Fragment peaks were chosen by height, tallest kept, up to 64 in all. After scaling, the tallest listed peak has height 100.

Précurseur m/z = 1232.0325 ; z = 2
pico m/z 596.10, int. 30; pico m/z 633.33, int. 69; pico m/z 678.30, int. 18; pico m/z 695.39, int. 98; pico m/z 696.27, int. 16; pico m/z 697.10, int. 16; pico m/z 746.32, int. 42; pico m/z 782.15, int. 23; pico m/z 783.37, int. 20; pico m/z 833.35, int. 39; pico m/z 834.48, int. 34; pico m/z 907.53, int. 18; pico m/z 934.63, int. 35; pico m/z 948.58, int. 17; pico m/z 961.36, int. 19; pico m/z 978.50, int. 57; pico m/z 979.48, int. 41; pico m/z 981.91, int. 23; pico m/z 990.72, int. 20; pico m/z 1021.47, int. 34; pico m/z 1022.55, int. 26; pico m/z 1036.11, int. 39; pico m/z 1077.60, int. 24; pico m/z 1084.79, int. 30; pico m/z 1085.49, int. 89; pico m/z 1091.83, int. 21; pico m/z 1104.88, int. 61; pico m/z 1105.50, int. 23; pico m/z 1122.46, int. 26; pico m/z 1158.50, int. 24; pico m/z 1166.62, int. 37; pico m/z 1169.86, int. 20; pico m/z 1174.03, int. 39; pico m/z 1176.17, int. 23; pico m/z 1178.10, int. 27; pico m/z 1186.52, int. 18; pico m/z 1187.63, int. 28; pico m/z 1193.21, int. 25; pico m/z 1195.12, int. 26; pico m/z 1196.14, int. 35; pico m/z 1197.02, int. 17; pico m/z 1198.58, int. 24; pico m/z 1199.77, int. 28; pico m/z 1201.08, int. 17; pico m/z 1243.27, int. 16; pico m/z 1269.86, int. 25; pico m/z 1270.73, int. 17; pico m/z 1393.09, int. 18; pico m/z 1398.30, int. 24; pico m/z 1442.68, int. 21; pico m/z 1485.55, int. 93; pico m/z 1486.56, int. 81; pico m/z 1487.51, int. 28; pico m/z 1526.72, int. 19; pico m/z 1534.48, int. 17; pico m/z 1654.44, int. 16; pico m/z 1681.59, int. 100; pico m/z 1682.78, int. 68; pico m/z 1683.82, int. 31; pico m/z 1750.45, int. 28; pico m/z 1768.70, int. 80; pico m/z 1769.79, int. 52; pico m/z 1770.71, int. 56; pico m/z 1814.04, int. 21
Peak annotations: y(4) 633.33, y(5) 746.32, y(6) 833.35, y(8) 1021.47, y(9) 1122.46, y(12) 1485.55, y(14) 1681.59, y(15) 1768.70, y(16)++ 934.63, y(19)++ 1104.88, b(6) 596.10, b(7) 695.39, b(10) 978.50, b(14) 1442.68, y(9)-NH3 1105.50, b(7)-NH3 678.30, b(10)-NH3 961.36, b(7) 13C 696.27, b(10) 13C 979.48, y(8) 13C 1022.55, y(12) 13C 1486.56, y(14) 13C 1682.78, y(15) 13C 1769.79
Ranking:
* [Gln->pyro-Glu]-QGSPDQVSPVSEM[Oxidation]TSTSLY[Phospho]QDK (90%)
PTMs: cyclisation to pyroglutamate on the N-terminus, oxidation on M13 and phosphorylation on Y19
Elemental formula: C99H156N25O44PS
Calculated mass: 2462.0196 Da
Precursor mass error: +12.5 ppm
Intensity explained: 51%
Backbone bonds with an ion: 10 of 21
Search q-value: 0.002
Taxon: Homo sapiens
Neutral mass: 2462.050 Da
Order not fixed by the main ion series: Q1-S3, P4-Q6, P9-V10, S11-M13, S15-T16, Y19-K22

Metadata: This one is from Homo sapiens. Sample details: strain: HEK293 SHP2 knockout; material: cells; genotype: SHP2 C459S/D425A substrate-trapping mutant; treatment: EGF; extract: SHP2 substrate-trap immunoprecipitation, PolyMAC phosphopeptide enrichment. Proteolysis: trypsin. MS instrument: LTQ Orbitrap Velos | fragmentation: CID. Expect fragment mass errors of up to 0.5 m/z.